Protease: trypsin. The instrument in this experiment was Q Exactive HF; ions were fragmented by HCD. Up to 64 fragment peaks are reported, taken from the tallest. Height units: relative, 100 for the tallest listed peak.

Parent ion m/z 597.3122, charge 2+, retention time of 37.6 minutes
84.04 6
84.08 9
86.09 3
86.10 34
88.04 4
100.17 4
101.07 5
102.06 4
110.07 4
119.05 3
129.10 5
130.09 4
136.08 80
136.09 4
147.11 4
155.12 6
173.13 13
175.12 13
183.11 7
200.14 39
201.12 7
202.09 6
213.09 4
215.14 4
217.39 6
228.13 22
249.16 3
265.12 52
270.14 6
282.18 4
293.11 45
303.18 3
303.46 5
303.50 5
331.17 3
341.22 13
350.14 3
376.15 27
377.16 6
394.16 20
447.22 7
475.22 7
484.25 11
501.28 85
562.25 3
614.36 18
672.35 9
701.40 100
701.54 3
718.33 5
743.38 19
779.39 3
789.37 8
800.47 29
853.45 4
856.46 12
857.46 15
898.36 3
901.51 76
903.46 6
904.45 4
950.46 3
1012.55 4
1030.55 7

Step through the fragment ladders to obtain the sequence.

Precursor neutral mass is 1192.610 Da (m/z 597.3122, charge state 2+).

y ladder (C-terminus first), start = water + proton (19.018):
y1 175.12: +156.10 = R
y2 303.18: +128.06 = Q
y4 501.28: +198.10 = a gap consistent with P + T
y5 614.36: +113.08 = L/I
y6 701.40: +87.04 = S
y7 800.47: +99.07 = V
y8 901.51: +101.04 = T
y9 1030.55: +129.04 = E
Delta mass, final y ion to intact peptide (MH+): 163.07 = Y

The b ions, taken from the N-terminus, build up from a proton (1.007):
b2 293.11: +292.10 = a gap consistent with E + Y
b3 394.16: +101.05 = T

Partial sequence: YETVSL{198.10}QR. I and L are not distinguished.

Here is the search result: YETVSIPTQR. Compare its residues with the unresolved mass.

PT accounts for the 198.10 gap (calc. 198.100).
Calculated mass 1192.609 Da; observed 1192.610 Da.

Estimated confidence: 99%
Explained peaks: {"84.04": "immonium E-H2O", "86.10": "immonium L/I", "101.07": "immonium Q", "102.06": "immonium E", "136.08": "immonium Y", "173.13": "internal-TV-CO", "175.12": "y_1", "183.11": "internal-TV-H2O", "201.12": "internal-TV", "265.12": "a_2", "293.11": "b_2", "303.18": "y_2", "376.15": "b_3-H2O", "394.16": "b_3", "475.22": "b_4-H2O", "484.25": "y_4-NH3", "501.28": "y_4", "562.25": "b_5-H2O", "614.36": "y_5", "701.40": "y_6", "800.47": "y_7", "901.51": "y_8", "1012.55": "y_9-H2O", "1030.55": "y_9"}